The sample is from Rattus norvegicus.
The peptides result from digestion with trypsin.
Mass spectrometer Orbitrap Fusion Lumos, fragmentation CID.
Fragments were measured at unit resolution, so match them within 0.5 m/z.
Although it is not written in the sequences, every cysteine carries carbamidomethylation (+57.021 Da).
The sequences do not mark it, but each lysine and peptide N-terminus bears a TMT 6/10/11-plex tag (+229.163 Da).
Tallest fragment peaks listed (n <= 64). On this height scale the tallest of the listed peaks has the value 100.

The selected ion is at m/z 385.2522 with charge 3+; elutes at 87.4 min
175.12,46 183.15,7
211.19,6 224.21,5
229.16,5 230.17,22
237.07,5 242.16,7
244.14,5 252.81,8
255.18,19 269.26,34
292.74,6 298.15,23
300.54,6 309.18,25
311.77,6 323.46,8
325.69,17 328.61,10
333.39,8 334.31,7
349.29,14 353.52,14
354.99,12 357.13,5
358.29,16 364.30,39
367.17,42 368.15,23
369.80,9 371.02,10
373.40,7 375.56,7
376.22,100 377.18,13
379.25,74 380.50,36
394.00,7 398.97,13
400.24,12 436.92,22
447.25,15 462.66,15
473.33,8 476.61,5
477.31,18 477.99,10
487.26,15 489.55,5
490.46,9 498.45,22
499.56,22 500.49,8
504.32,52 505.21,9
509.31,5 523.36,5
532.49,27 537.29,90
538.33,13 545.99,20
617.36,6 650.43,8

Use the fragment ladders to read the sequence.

From precursor m/z 385.2522 and charge 3+, the neutral mass comes to 1152.735 Da.

The y series is read from the C-terminus and starts from water plus a proton (19.018):
y1 376.22: +357.20 = K(+229.16)
y2 447.25: +71.03 = A
y3 504.32: +57.07 = G
y4 617.36: +113.04 = L/I
Mass difference, last y ion to MH+: 536.38 = possibly C(+57.02) + F, or C(+57.02) + M(+15.99), after taking off the terminal +229.16 (order not shown)

For the b series, read from the N-terminus and start from a proton (1.007):
b1 367.17: +366.16 = H with the terminal +229.16
b3 537.29: +170.12 = possibly A + V, or G + L/I (order not shown)
b4 650.43: +113.14 = L/I
Spacing between the final b ion and MH+ minus water: 485.30 = possibly K(+229.16) + Q (order not shown)

The steps fix H[170.12]LGAK, where a mass stands for residues that they leave open. Leu and Ile weigh the same, so both are written L.

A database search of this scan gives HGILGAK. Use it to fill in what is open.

The gap of 170.12 is GI, calculated 170.106.
Its calculated mass is 1152.738 Da, and the precursor gives 1152.735.

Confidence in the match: strong
Labelled peaks: 252.81 y3(2+), 269.26 b3(2+), 309.18 y4(2+), 325.69 b4(2+), 367.17 b1, 376.22 y1, 377.18 y1 isotope, 379.25 p-18(3+), 447.25 y2, 487.26 y3-17, 504.32 y3, 505.21 y3 isotope, 509.31 a3, 537.29 b3, 538.33 b3 isotope, 617.36 y4, 650.43 b4